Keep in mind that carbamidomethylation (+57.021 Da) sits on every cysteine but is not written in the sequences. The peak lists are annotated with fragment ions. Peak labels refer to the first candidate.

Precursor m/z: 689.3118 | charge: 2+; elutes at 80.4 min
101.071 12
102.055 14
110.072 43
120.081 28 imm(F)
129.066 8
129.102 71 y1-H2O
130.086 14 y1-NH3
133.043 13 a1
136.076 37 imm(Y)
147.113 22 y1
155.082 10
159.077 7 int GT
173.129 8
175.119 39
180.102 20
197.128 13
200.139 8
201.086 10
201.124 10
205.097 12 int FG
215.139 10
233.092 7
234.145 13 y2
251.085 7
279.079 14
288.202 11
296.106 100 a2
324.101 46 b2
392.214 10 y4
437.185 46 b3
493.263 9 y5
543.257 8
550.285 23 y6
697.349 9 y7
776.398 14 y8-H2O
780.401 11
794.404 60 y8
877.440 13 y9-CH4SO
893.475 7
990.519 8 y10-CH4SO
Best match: CYLM[+15.9949]PFGTGTSK
Posterior probability: 99%
Modified residues: oxidation on M4
Theoretical neutral mass: 1376.6105 Da
Mass error: -1.0 ppm
Matched intensity: 67%
Cleavages seen: 9 of 11
Protein match: Cytochrome P450 7B1 (CYP7B1, O75881)
Residues: 437-448
Organism: Homo sapiens
Precursor neutral mass: 1376.609 Da

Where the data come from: Organism: Homo sapiens. Sample conditions: material: primary fibroblasts; treatment: interleukin 1-beta; extract: cytoplasmic fraction; method: Q Exactive, data-dependent, label-free. Enzyme: trypsin. MS/MS fragmentation: HCD.